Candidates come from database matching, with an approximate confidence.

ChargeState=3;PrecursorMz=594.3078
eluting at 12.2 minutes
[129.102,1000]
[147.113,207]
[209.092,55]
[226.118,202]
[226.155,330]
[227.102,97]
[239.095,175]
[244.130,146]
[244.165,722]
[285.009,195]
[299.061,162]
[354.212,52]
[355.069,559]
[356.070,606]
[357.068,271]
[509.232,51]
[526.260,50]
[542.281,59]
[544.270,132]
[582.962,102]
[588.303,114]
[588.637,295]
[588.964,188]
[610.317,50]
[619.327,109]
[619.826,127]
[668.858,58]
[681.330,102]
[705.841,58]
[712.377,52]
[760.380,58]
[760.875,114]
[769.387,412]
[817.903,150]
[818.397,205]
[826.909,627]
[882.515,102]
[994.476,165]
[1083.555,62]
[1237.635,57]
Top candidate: KDNSVHW(+31.99)ERPQKPK
Assignment confidence: probable, 90%
Elemental formula: C77H121N25O24 | Calculated mass: 1779.9016 Da | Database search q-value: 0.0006 | Source protein: Alpha-2-macroglobulin (A2M, P01023) | Location: 1177-1190
Fragment annotation:
y1-18: 129.102
y2: 244.165
y13^2+: 826.909
b12^2+: 769.387
y2-18: 226.155
prec-17^3+: 588.637
y1: 147.113
y13-17^2+: 818.397
b2-18: 226.118
b13^2+: 817.903
b2: 244.130
b5: 544.270
y9^2+ iso1: 619.826
prec-18^3+: 588.303
y9^2+: 619.327
b6: 681.330
y7: 882.515
b2-17: 227.102
y8-17: 1083.555
y8-17^2+: 542.281
y10^2+: 668.858
b12-18^2+: 760.380
y9: 1237.635
y11^2+: 712.377
int. PQK: 354.212
b5-18: 526.260
y9-18^2+: 610.317

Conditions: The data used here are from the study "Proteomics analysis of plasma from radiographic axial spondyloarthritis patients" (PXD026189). The material is from Homo sapiens. Conditions of this sample: material: depleted plasma; treatment: adalimumab; clinical group: axial spondyloarthritis, non-responder. The proteins had been digested by trypsin. Acquired on Q Exactive HF.